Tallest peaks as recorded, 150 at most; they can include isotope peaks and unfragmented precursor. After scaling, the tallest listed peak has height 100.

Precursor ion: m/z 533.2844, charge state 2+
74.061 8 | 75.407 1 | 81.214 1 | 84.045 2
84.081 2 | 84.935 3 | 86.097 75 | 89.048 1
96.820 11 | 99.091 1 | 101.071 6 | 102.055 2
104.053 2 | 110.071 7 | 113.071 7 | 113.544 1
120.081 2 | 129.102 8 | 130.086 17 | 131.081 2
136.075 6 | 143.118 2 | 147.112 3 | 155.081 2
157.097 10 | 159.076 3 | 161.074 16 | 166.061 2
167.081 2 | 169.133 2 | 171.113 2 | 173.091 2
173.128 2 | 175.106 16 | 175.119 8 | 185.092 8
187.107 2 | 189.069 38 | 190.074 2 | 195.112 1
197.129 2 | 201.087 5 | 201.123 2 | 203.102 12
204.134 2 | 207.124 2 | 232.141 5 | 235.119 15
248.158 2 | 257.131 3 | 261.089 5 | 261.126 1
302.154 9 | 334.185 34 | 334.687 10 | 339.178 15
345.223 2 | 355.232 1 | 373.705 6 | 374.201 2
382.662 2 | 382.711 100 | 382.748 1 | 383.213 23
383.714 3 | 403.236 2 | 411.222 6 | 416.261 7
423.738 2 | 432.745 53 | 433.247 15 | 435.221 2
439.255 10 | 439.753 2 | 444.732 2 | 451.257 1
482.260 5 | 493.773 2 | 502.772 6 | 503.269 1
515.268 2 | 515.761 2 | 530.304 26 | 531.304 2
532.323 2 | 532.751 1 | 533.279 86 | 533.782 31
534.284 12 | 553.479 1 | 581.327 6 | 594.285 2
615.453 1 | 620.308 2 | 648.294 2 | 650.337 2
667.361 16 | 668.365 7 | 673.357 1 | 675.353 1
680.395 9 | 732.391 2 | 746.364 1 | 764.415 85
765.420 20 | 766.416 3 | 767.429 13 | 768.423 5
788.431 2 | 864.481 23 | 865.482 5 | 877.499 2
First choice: GMLPHNALGR, 99%
Modified residues: none
Calculated monoisotopic mass: 1064.5549 Da
Bonds covered: 8 of 9
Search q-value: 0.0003
Neutral mass: 1064.554 Da
Residues the ladder does not order: G1-M2
Ions assigned:
- y1, 175.119
- y2, 232.141
- y3, 345.223
- y4, 416.261
- y5, 530.304
- y6, 667.361
- y6^2, 334.185
- y7, 764.415
- y7^2, 382.711
- y8, 877.499
- y8^2, 439.255
- b2, 189.069
- b3, 302.154
- y6-NH3, 650.337
- y7-NH3^2, 374.201
- a2, 161.074
- internal LG-CO, 143.118
- internal LG, 171.113
- internal PH-CO, 207.124
- internal PH, 235.119
- internal PHNAL, 533.279
- immonium L/I, 86.097
- immonium M, 104.053
- immonium H, 110.071
- b2 13C, 190.074
- y6^2 13C, 334.687
- y7^2 13C, 383.213
- y7^2 13C2, 383.714
- y8^2 13C, 439.753
- y5 13C, 531.304
- internal PHNAL 13C, 534.284
- y6 13C, 668.365
- y7 13C, 765.420
Likely co-fragmented peptide: TTPSVVAYTK, 2+, precursor 533.79. Ions: y1 147.112, b2 203.102, y2 248.158, y3 411.222, y4 482.260, y5 581.327, y6 680.395, y7 767.429, y8 864.481

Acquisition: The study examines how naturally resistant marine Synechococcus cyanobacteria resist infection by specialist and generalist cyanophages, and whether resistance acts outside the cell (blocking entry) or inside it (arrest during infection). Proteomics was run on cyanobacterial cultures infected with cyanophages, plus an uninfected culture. The sample: organism: Synechococcus; treatment: cyanophage infection. Protein cleavage by trypsin. Fragmentation was carried out by HCD, with Q Exactive as the instrument.